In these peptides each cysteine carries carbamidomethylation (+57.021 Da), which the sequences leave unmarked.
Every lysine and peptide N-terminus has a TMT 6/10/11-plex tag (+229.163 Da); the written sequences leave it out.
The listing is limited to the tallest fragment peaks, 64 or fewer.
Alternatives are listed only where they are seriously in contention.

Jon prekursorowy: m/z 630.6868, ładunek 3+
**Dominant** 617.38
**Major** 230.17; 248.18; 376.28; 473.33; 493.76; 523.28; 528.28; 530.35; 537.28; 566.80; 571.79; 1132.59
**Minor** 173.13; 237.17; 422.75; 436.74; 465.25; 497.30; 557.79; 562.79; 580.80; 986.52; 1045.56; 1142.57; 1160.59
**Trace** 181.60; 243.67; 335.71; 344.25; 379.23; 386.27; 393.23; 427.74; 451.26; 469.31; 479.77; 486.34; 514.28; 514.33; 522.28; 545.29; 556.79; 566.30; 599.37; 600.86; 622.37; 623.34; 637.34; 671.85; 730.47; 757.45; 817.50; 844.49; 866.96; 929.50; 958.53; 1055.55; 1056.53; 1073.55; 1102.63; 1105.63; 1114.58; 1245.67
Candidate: RGAPSSSGGSSISGPK, 99%
Formula: C73[13C]8H138N22[15N]2O27
Calculated mass: 1889.0372 Da
Error: +0.7 ppm
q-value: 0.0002
Protein match: Serine/threonine-protein kinase DCLK2 (Dclk2, Q5MPA9)
Measured neutral mass: 1889.039 Da
Ions assigned:
  617.38 y4
  530.35 y3
  537.28 b10(2+)
  473.33 y2
  571.79 b11-H2O(2+)
  493.76 b9(2+)
  376.28 y1
  230.17 whole tag
  1132.59 a11
  528.28 b10-H2O(2+)
  580.80 b11(2+)
  237.17 y2(2+)
  465.25 b8(2+)
  1160.59 b11
  497.30 b3-NH3
  1142.57 b11-H2O
  436.74 b7(2+)
  1045.56 a10
  986.52 b9
  730.47 y5
  817.50 y6
  958.53 a9
  393.23 b6(2+)
  671.85 b13-H2O(2+)
  1055.55 b10-H2O
  929.50 b8
  1073.55 b10
  637.34 b12(2+)
  427.74 b7-H2O(2+)
  386.27 b1
  599.37 y4-H2O
  514.33 b3
  1056.53 b10-NH3
  486.34 a3

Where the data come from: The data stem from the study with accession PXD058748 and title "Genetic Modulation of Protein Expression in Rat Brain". Derived from Rattus norvegicus. Protease used: trypsin. Instrument: Orbitrap Fusion (fragmentation by HCD).